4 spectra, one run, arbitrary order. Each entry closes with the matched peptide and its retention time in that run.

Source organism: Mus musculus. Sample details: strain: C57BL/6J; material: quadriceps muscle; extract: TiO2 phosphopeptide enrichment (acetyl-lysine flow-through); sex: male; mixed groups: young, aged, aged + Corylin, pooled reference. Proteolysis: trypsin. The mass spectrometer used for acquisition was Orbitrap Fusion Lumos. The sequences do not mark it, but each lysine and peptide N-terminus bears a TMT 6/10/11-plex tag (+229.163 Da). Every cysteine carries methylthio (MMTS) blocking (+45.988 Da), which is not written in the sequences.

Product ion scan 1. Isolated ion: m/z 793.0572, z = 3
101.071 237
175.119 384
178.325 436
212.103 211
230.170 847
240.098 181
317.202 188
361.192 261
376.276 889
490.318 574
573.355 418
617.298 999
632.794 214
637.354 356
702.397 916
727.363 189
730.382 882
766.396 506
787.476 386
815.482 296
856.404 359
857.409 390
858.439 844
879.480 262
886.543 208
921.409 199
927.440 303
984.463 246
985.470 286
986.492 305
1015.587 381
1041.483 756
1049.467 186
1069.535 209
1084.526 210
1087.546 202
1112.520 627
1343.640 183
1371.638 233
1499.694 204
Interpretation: EEELQQTLQQEQNM(ox)LDR
Chance of being right: 99%
Labelled peaks:
| m/z | ion |
|---|---|
| 175.119 | y1 |
| 921.409 | y7 |
| 1049.467 | y8 |
| 617.298 | b3 |
| 730.382 | b4 |
| 858.439 | b5 |
| 986.492 | b6 |
| 1087.546 | b7 |
| 857.409 | y7-CH4SO |
| 985.470 | y8-CH4SO |
| 1069.535 | b7-H2O |
| 101.071 | Q immonium |
| 230.170 | cleaved tag |
Eluted at 61.8 min

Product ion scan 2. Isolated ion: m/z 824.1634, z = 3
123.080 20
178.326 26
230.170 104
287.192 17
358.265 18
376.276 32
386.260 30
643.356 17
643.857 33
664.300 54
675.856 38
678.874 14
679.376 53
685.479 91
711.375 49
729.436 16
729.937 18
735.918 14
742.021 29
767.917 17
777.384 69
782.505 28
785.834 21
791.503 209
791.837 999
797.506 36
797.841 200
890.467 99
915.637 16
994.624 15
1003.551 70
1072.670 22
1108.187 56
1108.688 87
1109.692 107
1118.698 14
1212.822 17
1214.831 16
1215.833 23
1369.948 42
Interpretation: GVCELLIPKLS(ph)KK
Chance of being right: 99%
Labelled peaks:
| m/z | ion |
|---|---|
| 376.276 | y1 |
| 287.192 | b1 |
| 386.260 | b2 |
| 664.300 | b4 |
| 777.384 | b5 |
| 890.467 | b6 |
| 1003.551 | b7 |
| 729.436 | b9 2+ |
| 915.637 | y4-H3PO4 |
| 1369.948 | y6-H3PO4 |
| 685.479 | y6-H3PO4 2+ |
| 742.021 | y7-H3PO4 2+ |
| 358.265 | a2 |
| 791.503 | precursor-H3PO4 3+ |
| 230.170 | cleaved tag |
| 729.937 | b9 2+ isotope |
Eluted at 78.2 min

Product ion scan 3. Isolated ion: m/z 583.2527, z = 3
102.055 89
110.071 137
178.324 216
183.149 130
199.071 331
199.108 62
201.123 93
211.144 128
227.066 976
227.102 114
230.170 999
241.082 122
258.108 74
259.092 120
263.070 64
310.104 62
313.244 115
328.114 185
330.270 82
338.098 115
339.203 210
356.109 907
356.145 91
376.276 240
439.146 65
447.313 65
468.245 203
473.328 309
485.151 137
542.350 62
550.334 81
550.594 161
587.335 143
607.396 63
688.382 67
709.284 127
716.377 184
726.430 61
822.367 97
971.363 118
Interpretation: CNESLCHS(ph)PK
Chance of being right: 99%
Labelled peaks:
| m/z | ion |
|---|---|
| 376.276 | y1 |
| 473.328 | y2 |
| 709.284 | b4 |
| 822.367 | b5 |
| 971.363 | b6 |
| 542.350 | y3-H3PO4 |
| 550.594 | precursor-H3PO4 3+ |
| 102.055 | E immonium |
| 110.071 | H immonium |
| 230.170 | cleaved tag |
Eluted at 49.9 min

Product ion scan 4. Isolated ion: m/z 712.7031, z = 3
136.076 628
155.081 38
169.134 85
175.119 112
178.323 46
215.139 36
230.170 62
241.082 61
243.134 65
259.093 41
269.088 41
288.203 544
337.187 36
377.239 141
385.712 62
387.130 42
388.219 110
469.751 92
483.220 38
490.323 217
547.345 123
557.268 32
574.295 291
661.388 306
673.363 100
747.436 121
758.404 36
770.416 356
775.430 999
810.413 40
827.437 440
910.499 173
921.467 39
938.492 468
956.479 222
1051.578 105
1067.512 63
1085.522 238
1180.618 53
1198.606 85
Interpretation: FLGNNYLEEGPVGNDIR
Chance of being right: 99%
Labelled peaks:
| m/z | ion |
|---|---|
| 175.119 | y1 |
| 288.203 | y2 |
| 574.295 | y5 |
| 673.363 | y6 |
| 337.187 | y6 2+ |
| 770.416 | y7 |
| 385.712 | y7 2+ |
| 827.437 | y8 |
| 956.479 | y9 |
| 1085.522 | y10 |
| 1198.606 | y11 |
| 377.239 | b1 |
| 490.323 | b2 |
| 547.345 | b3 |
| 661.388 | b4 |
| 775.430 | b5 |
| 938.492 | b6 |
| 1051.578 | b7 |
| 1180.618 | b8 |
| 557.268 | y5-NH3 |
| 810.413 | y8-NH3 |
| 1067.512 | y10-H2O |
| 758.404 | b5-NH3 |
| 921.467 | b6-NH3 |
| 747.436 | a5 |
| 910.499 | a6 |
| 155.081 | int GP |
| 215.139 | int LE-CO |
| 241.082 | int EE-H2O |
| 243.134 | int LE |
| 259.093 | int EE |
| 483.220 | int PVGND |
| 136.076 | Y immonium |
| 230.170 | cleaved tag |
Eluted at 67.0 min